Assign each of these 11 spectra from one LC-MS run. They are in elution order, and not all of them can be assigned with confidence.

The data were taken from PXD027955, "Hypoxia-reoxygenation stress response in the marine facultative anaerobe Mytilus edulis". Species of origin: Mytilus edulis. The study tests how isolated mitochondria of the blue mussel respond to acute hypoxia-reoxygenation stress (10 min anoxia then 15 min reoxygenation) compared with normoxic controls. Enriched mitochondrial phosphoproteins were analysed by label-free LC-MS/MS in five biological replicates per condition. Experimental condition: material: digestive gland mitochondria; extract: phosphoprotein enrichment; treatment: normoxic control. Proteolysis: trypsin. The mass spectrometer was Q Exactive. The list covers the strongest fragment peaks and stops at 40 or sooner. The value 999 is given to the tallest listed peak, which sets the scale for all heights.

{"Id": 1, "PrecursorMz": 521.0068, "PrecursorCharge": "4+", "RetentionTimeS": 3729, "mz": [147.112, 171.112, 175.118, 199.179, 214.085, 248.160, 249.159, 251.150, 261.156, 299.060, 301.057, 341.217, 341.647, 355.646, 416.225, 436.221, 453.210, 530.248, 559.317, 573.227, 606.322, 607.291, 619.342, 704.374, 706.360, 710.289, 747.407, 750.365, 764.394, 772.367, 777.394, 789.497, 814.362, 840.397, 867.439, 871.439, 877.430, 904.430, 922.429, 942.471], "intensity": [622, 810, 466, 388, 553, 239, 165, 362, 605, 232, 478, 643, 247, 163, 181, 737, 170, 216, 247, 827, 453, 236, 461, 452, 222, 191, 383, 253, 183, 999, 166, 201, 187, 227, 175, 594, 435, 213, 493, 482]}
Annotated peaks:
- 147.112: y1 +K
- 248.160: y2 +T
- 436.221: y4 +GM
- 606.322: y6 +GI
- 573.227: b5
- 710.289: b6 +H
- 355.646: b6^2
- 922.429: b8 +VL
- 530.248: b9^2 +H
- 904.430: b8-18
- 453.210: b8-17^2
Interpretation: ADRDN[Deamidated]HVLHVTDTGIGMTK [0.85]
Monoisotopic mass: 2080.0008 Da
Explained intensity: 28%

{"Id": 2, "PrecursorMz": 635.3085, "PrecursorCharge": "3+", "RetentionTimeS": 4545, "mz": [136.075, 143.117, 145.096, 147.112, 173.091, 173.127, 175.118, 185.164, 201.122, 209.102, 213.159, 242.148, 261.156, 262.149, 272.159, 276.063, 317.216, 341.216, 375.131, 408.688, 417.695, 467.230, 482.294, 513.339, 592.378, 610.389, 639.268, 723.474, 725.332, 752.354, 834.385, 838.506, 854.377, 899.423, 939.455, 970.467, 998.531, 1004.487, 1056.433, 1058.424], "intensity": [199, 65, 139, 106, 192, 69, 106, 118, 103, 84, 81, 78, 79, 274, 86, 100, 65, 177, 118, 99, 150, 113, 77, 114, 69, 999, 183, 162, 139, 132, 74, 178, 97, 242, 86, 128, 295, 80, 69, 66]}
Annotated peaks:
- 175.118: y1 +R
- 262.149: y2 +S
- 639.268: y5 +FDD
- 752.354: y6 +L
- 899.423: y7 +F
- 970.467: y8 +A
- 209.102: b2 +AH
- 834.385: b8
- 417.695: b8^2
- 467.230: b9^2 +V
- 1004.487: b10 +A
- 408.688: b8-18^2
Interpretation: AHSSHVTNVAFLFDDSR as its M+1 isotope [0.99]
Monoisotopic mass: 1901.9020 Da
Explained intensity: 29%

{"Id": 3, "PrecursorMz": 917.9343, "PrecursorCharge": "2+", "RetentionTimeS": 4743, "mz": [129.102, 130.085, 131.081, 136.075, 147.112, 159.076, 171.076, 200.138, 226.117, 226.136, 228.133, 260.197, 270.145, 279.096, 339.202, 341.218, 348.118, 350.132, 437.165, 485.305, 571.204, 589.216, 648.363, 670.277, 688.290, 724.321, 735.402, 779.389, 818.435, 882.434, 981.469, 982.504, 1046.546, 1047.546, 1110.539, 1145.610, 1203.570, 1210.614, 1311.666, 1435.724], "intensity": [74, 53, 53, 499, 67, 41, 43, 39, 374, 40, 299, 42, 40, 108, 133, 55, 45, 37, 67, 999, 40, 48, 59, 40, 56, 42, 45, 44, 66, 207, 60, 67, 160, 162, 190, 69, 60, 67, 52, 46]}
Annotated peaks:
- 147.112: y1 +K
- 260.197: y2 +I
- 485.305: y4 +PQ
- 648.363: y5 +Y
- 735.402: y6 +S
- 882.434: y7 +M[Oxidation]
- 1110.539: y9 +EV
- 159.076: b2 +SA
- 437.165: b4 +YD
- 724.321: b7 +STV
- 129.102: y1-18
- 130.085: y1-17
- 818.435: y7-64
- 1046.546: y9-64
- 1145.610: y10-64
- 131.081: a2
- 226.117: int. PQ
- 279.096: int. YD
- 339.202: int. PQI
- 350.132: int. AYD
- 136.075: imm Y
- 1047.546: y9-64 13C
Interpretation: SAYDSTVEVM[Oxidation]SYPQIK as its M+1 isotope [0.99]
Monoisotopic mass: 1832.8502 Da
Explained intensity: 76%

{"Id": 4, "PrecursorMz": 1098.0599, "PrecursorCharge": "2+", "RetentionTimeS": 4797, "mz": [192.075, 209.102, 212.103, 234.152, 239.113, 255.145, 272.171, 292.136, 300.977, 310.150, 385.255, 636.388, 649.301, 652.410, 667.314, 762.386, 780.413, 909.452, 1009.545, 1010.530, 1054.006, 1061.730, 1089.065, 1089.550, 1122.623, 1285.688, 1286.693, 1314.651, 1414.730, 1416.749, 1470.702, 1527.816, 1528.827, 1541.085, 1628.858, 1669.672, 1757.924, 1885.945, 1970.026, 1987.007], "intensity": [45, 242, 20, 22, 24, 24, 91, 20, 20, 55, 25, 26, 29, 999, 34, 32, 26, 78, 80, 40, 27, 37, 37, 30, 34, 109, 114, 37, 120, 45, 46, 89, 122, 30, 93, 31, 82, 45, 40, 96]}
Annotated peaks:
- 272.171: y2 +PR
- 385.255: y3 +L
- 652.410: y6 +PGI
- 1009.545: y9 +QND
- 1122.623: y10 +I
- 1285.688: y11 +Y
- 1414.730: y12 +E
- 1527.816: y13 +I
- 1628.858: y14 +T
- 209.102: b2 +AH
- 310.150: b3 +T
- 667.314: b6 +QQT
- 255.145: y2-17
- 292.136: b3-18
- 649.301: b6-18
- 762.386: b7-18
- 239.113: int. HT
- 1286.693: y11 13C
- 1528.827: y13 13C
Interpretation: AHTQQTIEYIQNDPGILPR as its M+1 isotope [0.90]
Monoisotopic mass: 2193.1178 Da
Explained intensity: 73%

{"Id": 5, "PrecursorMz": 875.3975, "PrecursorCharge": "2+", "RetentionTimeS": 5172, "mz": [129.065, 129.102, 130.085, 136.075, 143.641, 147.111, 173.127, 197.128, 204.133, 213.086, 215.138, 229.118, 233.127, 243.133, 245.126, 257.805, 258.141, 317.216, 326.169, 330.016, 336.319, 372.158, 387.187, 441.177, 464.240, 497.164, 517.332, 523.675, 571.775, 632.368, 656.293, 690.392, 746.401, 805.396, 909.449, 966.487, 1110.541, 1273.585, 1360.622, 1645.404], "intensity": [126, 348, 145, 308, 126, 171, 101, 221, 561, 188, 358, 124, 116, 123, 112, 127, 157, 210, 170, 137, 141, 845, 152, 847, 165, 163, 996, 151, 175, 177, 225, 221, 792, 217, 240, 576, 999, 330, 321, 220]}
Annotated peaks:
- 147.111: y1 +K
- 204.133: y2 +G
- 317.216: y3 +L
- 517.332: y5 +SL
- 632.368: y6 +N[Deamidated]
- 746.401: y8 +GG
- 966.487: y10 +GY
- 1110.541: y12 +GS
- 1273.585: y13 +Y
- 1360.622: y14 +S
- 243.133: b2 +EI
- 129.102: y1-18
- 130.085: y1-17
- 326.169: b3-64
- 372.158: b3-18
- 215.138: a2
- 136.075: imm Y
Interpretation: EIM[Oxidation]SYGSGYGGN[Deamidated]SLLGK [0.98]
Monoisotopic mass: 1748.7927 Da
Explained intensity: 63%

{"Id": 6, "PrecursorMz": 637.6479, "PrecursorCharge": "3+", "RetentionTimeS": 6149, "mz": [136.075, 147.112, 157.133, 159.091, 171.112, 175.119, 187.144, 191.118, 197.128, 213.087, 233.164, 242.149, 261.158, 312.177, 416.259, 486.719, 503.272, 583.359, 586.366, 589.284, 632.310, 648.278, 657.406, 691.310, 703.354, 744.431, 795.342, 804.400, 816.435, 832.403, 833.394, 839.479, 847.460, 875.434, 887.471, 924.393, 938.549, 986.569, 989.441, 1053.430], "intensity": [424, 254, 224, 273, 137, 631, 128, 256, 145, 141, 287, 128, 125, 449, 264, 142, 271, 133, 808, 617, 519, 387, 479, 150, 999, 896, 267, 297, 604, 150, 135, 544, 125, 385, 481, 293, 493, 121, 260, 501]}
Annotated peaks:
- 175.119: y1 +R
- 416.259: y3 +LQ
- 586.366: y5 +GL
- 657.406: y6 +A
- 744.431: y7 +S
- 986.569: y9 +EL
- 648.278: b5
- 795.342: b6 +F
- 924.393: b7 +E
- 1053.430: b8 +E
- 691.310: b12^2
- 804.400: b14^2 +LL
- 242.149: int. AGL
Interpretation: M[Oxidation]DRTQFEELSAGLLQR as its M+1 isotope [0.90]
Monoisotopic mass: 1908.9364 Da
Explained intensity: 38%

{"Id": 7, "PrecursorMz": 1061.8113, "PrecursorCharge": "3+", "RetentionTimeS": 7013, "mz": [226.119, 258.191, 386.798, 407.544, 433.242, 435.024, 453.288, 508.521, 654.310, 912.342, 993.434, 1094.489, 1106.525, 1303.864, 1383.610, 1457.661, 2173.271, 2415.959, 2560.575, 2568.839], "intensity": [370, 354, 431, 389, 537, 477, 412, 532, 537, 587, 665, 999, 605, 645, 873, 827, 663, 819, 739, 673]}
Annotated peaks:
- 654.310: y5
- 1094.489: y9
- 1457.661: y12 +AYE
- 1383.610: b12
- 993.434: b9-18
Interpretation: LQNPEENGEVC[Carbamidomethyl]IDNLAYEPDDLYENTK as its M+1 isotope [0.50]

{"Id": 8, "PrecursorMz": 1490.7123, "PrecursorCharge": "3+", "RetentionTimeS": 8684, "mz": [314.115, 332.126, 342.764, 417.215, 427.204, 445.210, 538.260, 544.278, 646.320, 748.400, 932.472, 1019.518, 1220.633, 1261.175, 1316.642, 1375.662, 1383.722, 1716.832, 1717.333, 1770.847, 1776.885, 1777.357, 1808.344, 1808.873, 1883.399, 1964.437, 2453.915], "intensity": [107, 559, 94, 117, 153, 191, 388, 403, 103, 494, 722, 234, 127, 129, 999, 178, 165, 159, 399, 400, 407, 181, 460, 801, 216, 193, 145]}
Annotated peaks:
- 538.260: y5
- 748.400: y7 +PL
- 932.472: y9 +PS
- 1019.518: y10 +S
- 1316.642: y13 +PEA
- 1770.847: y17
- 1375.662: y25^2
- 1716.832: y31^2
- 1808.873: y33^2 +PS
- 332.126: b3 +EMA
- 445.210: b4 +L
- 544.278: b5 +V
- 314.115: b3-18
- 427.204: b4-18
- 417.215: a4
- 1717.333: y31^2 13C
Interpretation: EMALVYFPSPEIDIDRPAM[Oxidation]YPFTPEVQ[Deamidated]PEASPSPLNYGGK [0.80]

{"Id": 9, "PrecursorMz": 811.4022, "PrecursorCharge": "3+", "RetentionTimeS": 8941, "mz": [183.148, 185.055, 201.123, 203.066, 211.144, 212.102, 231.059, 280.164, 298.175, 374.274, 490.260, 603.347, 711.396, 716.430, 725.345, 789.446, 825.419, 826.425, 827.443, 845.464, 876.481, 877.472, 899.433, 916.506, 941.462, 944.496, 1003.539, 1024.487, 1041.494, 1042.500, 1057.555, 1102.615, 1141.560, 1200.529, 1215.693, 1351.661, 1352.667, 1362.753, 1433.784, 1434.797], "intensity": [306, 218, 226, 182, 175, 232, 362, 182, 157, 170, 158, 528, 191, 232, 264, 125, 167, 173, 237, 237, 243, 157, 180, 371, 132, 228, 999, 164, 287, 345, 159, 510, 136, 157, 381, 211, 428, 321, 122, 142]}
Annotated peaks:
- 374.274: y3 +VKK
- 603.347: y6 +GGD
- 716.430: y7 +I
- 845.464: y8 +E
- 916.506: y9 +A
- 1003.539: y10 +S
- 1102.615: y11 +V
- 1215.693: y12 +L
- 1362.753: y13 +F
- 1433.784: y14 +A
- 827.443: y16^2 +GY
- 1057.555: y20^2
- 231.059: b2 +DD
- 203.066: a2
- 183.148: int. PL-28
- 201.123: int. LS
- 211.144: int. PL
- 280.164: int. SPL-18
- 298.175: int. SPL
- 1434.797: y14 13C
Interpretation: DDSPLSYGYAFLVSAEIGGDVKK as its M+1 isotope [0.99]
Monoisotopic mass: 2430.1955 Da
Explained intensity: 59%

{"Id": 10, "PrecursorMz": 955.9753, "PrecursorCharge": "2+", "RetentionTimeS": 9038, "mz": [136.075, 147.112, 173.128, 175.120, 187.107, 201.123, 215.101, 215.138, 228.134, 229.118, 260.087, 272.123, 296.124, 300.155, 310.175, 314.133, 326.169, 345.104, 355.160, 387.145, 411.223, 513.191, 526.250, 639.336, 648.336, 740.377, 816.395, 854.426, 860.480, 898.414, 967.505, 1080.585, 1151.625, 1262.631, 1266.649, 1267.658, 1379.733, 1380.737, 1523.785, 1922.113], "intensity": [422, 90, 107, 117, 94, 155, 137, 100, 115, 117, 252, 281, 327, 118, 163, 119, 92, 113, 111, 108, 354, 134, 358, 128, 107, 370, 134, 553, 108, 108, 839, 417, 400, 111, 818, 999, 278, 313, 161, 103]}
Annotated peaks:
- 147.112: y1 +K
- 310.175: y2 +Y
- 411.223: y3 +T
- 526.250: y4 +D
- 639.336: y5 +L
- 740.377: y6 +T
- 854.426: y7 +N
- 967.505: y8 +L
- 1080.585: y9 +I
- 1151.625: y10 +A
- 1266.649: y11 +D
- 1379.733: y12 +I
- 1523.785: y14 +GS
- 272.123: b3 +GDV
- 387.145: b4 +D
- 513.191: b6-18
- 173.128: int. SI-28
- 187.107: int. DV-28
- 201.123: int. SI
- 215.101: int. DV
- 215.138: int. TL
- 228.134: int. LN
- 229.118: int. ID
- 260.087: int. DGS
- 300.155: int. IDA
- 136.075: imm Y
- 1267.658: y11 13C
- 1380.737: y12 13C
Interpretation: GDVDGSIDAILNTLDTYK as its M+1 isotope [0.99]
Monoisotopic mass: 1908.9317 Da
Explained intensity: 84%

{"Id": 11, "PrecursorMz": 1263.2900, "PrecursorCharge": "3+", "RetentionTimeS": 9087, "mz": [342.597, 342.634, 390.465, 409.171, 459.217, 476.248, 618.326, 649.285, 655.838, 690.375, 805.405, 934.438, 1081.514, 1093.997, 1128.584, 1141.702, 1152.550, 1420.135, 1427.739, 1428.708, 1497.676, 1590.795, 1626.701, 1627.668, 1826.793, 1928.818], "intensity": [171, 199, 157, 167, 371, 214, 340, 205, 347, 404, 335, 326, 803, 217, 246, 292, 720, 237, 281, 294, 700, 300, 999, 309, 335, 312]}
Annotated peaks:
- 476.248: y4
- 690.375: y6 +TL
- 805.405: y7 +D
- 934.438: y8 +E
- 1081.514: y9 +F
- 1152.550: y10 +A
- 1497.676: y13 +GC[Carbamidomethyl]Q
- 1626.701: y14 +E
- 1826.793: y16 +SI
- 618.326: b6
- 1128.584: b11
- 1427.739: b14 +LSV
- 1590.795: b15 +Y
- 459.217: y4-17
- 655.838: b13-18^2
Interpretation: FLGGDKPNLADLSVYGVLTSIEGC[Carbamidomethyl]QAFEDTLNNTK as its M+1 isotope [0.90]
Monoisotopic mass: 3785.8458 Da
Explained intensity: 72%